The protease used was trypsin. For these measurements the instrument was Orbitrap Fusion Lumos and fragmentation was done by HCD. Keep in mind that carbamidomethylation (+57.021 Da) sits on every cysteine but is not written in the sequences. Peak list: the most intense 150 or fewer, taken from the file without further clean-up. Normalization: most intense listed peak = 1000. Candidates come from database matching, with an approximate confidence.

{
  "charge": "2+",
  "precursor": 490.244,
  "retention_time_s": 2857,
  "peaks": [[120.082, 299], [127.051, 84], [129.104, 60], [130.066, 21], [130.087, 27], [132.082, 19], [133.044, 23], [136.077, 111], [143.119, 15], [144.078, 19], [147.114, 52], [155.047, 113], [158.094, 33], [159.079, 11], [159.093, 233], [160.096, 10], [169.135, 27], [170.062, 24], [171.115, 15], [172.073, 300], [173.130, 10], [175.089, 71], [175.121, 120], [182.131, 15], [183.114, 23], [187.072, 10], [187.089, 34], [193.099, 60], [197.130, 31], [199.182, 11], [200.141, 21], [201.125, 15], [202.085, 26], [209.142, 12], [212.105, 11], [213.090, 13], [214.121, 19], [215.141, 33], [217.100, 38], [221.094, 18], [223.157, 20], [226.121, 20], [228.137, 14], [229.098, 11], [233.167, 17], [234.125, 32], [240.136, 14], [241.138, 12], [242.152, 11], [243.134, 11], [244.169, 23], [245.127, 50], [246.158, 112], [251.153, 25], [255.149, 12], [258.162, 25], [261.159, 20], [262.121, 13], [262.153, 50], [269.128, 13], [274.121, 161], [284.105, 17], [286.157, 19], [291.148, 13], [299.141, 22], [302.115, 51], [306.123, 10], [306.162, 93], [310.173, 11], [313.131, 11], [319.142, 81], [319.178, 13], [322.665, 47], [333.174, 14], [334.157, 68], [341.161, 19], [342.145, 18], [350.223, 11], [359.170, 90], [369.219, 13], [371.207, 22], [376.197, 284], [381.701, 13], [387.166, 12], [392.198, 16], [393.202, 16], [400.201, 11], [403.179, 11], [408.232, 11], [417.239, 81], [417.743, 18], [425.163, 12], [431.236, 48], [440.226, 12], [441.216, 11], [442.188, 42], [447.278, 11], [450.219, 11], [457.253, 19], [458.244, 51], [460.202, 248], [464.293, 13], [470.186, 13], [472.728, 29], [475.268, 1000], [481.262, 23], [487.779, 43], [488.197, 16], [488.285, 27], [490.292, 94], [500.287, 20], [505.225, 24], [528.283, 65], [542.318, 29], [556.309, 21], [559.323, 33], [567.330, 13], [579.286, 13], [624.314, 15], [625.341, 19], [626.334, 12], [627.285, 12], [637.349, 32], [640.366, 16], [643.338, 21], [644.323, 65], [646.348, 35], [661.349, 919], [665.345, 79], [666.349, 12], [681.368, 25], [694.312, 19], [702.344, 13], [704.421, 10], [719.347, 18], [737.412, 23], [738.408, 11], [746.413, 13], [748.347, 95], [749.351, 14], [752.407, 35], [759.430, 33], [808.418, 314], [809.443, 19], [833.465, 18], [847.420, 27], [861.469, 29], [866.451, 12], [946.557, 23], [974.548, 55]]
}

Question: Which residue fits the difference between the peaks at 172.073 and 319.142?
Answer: Subtraction gives 147.069, which matches the residue mass of phenylalanine (F) (147.068).

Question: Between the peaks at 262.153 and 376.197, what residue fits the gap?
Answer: It works out to 114.044, which fits asparagine (N) (residue mass 114.043).

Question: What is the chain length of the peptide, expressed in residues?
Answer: The peptide has 8 residues.

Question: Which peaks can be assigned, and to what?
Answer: y1 175.121 | y2 262.153 | y3 376.197 | y4 475.268 | y5 661.349 | y6 808.418 | b2 172.073 | b3 319.142 | b4 505.225 | y1-NH3 158.094 | y2-NH3 245.127 | y3-NH3 359.170 | y4-H2O 457.253 | y4-NH3 458.244 | y5-H2O 643.338 | y5-NH3 644.323 | y5-NH3^2+ 322.665 | b2-NH3 155.047 | b3-NH3 302.115 | b4-NH3 488.197 | a2 144.078 | a3 291.148 | int. NS 202.085 | int. VN 214.121 | int. NF-CO 234.125 | int. WV-CO 258.162 | int. NF 262.121 | int. WV 286.157 | int. FW-CO 306.162 | int. FW 334.157 | int. WVN 400.201 | immonium F 120.082 | immonium W 159.093 | immonium W M+1 160.096

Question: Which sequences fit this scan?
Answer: GNFWVNSR, probability 99%

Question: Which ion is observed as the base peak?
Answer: m/z 475.268 is labelled y4, which refers to the last 4 residues (VNSR), charge 1+.

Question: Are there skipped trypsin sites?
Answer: No, none.